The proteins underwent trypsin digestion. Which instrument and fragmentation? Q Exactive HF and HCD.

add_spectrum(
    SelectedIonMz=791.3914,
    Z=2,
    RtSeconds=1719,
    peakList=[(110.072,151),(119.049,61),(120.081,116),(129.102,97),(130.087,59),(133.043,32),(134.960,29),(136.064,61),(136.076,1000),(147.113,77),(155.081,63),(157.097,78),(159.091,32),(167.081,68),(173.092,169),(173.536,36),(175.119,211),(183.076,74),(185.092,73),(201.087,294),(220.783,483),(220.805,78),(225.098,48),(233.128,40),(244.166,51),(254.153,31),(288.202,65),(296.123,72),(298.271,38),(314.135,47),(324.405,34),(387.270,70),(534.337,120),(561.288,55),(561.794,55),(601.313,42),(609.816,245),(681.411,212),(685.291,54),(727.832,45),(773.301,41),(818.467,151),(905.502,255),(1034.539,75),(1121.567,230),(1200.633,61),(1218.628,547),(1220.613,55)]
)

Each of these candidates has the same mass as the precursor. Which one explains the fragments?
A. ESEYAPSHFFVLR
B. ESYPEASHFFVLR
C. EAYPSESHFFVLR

C = EAYPSESHFFVLR. Matched b and y fragment ions: 7 for A, 7 for B and 13 for C.

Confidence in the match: confident
Marked peaks:
y1: 175.12
y2: 288.20
y3: 387.27
y4: 534.34
y5: 681.41
y6: 818.47
y7: 905.50
y8: 1034.54
y9: 1121.57
y9++: 561.29
y10: 1218.63
y10++: 609.82
b2: 201.09
y10-H2O: 1200.63
y10-NH3++: 601.31
b2-H2O: 183.08
a2: 173.09
internal PS-CO: 157.10
internal PS-H2O: 167.08
internal PS: 185.09
internal SH: 225.10
internal PSE-H2O: 296.12
internal PSE: 314.14
internal PSESHF: 685.29
imm. H: 110.07
imm. F: 120.08
imm. Y: 136.08
y9++ 13C: 561.79